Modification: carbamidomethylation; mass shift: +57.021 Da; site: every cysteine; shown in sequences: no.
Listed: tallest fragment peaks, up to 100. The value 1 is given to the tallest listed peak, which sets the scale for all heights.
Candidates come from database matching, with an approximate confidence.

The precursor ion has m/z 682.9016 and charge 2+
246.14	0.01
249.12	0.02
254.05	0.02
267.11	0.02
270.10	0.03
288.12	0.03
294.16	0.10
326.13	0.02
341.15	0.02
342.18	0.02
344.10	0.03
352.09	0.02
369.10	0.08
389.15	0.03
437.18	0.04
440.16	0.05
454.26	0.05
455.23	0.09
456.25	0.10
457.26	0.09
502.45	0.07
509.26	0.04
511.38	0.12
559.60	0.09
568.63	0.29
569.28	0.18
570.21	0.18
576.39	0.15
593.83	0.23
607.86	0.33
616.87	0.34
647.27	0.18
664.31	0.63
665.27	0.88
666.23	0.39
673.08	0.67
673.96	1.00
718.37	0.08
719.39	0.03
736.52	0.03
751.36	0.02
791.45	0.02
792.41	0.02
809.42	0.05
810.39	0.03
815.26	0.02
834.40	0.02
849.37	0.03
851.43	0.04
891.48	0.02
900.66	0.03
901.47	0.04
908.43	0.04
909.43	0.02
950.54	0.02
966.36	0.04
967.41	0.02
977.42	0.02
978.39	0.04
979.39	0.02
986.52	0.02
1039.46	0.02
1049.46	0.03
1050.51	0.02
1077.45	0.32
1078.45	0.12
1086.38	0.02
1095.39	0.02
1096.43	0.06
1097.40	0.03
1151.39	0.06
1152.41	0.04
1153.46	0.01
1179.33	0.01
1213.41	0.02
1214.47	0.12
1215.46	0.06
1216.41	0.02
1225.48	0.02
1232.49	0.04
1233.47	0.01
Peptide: LDDLVR[+6.0201]PYVHK[+4.0251], 99%
PTMs: a heavy SILAC label on R6 and a SILAC label on K11 | Calculated mass: 1363.7857 Da | Explained intensity: 38% | Bond coverage: 9 of 10 | Taxon: Homo sapiens | Measured neutral mass: 1363.789 Da | Order not shown by the fragments: L1-D2
Interpreted peaks: 673.96 precursor-H2O^2+ | 607.86 b10^2+ | 1077.45 b9 | 568.63 y9^2+ | 647.27 y5 | 1214.47 b10 | 1078.45 b9 13C | 511.38 y8^2+ | 455.23 y7^2+ | 718.37 b6 | 369.10 y3-H2O | 1215.46 b10 13C | 809.42 y6 | 908.43 y7 | 978.39 b8 | 270.10 y2-H2O | 719.39 b6 13C | 344.10 b3 | 288.12 y2 | 810.39 y6 13C | 891.48 y7-NH3 | 791.45 y6-H2O | 815.26 b7 | 909.43 y7 13C | 950.54 a8 | 979.39 b8 13C

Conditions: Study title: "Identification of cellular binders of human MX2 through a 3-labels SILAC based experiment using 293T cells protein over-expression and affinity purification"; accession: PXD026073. Sample species: Homo sapiens. Conditions of this sample: strain: 293T; material: cell lysate; extract: streptavidin affinity purification. The proteins had been digested by trypsin. Instrument: LTQ Orbitrap Velos. Fragments were measured at unit resolution, so match them within 0.5 m/z.